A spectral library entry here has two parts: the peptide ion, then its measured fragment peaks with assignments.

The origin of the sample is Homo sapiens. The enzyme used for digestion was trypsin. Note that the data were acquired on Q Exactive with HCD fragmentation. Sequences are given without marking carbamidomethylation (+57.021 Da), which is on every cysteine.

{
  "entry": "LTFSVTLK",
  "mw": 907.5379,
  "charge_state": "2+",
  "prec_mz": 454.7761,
  "mz_array": [86.097, 200.139, 70.066, 120.081, 187.144, 72.081, 129.102, 682.459, 84.081, 147.113, 228.134, 175.119, 696.439, 484.323, 142.122, 215.139, 694.412, 361.245, 110.071, 183.149, 583.392, 201.123, 130.086, 197.128, 547.344, 260.196, 74.061, 152.107, 136.075, 84.045, 169.133, 221.128, 102.055, 417.208, 193.096, 795.452, 155.117, 288.155, 397.251, 101.071, 125.107, 87.056, 211.144, 486.301, 183.113, 143.118, 271.177, 88.040, 157.134, 270.146, 467.297, 187.107, 235.108, 243.134, 231.113, 327.203, 288.204, 159.092, 199.181, 318.146, 96.992, 126.091, 70.029, 242.666],
  "intensity_array": [999, 274, 236, 175, 150, 144, 134, 120, 115, 109, 105, 93, 78, 75, 75, 75, 71, 68, 67, 64, 62, 62, 57, 50, 49, 48, 44, 42, 39, 35, 35, 34, 31, 31, 29, 29, 27, 27, 26, 26, 26, 26, 26, 24, 23, 20, 20, 19, 19, 19, 18, 17, 17, 17, 17, 16, 16, 16, 16, 15, 14, 14, 14, 14],
  "annotation": ["immonium L/I", "", "", "immonium F", "a2", "immonium V", "y1-H2O", "", "immonium K-NH3", "y1", "", "", "", "", "", "b2", "y6", "y3", "", "", "", "VT internal", "y1-NH3", "b2-H2O", "y5", "y2", "immonium T", "", "", "", "", "", "", "", "", "y7", "", "SVT internal", "", "", "", "", "", "", "VT-H2O internal", "", "", "", "", "SVT-H2O internal", "", "SV internal", "FS internal", "", "", "", "", "", "", "", "", "", "", ""]
}
Match confidence: very high